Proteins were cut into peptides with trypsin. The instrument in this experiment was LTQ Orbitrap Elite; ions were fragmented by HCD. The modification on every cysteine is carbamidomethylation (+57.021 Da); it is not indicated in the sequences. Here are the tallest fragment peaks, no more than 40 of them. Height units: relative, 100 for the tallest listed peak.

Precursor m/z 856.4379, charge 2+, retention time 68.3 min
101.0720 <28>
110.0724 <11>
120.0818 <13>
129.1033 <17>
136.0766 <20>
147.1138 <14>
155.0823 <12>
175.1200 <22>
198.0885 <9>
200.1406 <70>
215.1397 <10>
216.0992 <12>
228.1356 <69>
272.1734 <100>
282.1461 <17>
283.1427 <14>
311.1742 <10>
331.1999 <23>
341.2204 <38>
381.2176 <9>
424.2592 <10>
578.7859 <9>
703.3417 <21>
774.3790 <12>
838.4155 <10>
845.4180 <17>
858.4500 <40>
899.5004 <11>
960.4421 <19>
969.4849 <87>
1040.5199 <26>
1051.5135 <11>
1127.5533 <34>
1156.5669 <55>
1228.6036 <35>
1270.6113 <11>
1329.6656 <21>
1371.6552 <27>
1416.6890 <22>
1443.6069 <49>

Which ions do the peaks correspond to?
129.1033  y1-H2O
147.1138  y1
200.1406  a2
228.1356  b2
311.1742  internal NPV
331.1999  y3
341.2204  b3
424.2592  b4-H2O
578.7859  y12^2+
703.3417  y7
774.3790  y8
845.4180  y9
960.4421  y10
1156.5669  y12
1270.6113  y13
1371.6552  y14

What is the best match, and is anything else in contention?
NLITNPVDAAGNSNPSK
Certainty: confident, 99%

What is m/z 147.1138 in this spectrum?
m/z: 147.1138 | Ion: y1 | Description: the last residue (K), charge 1+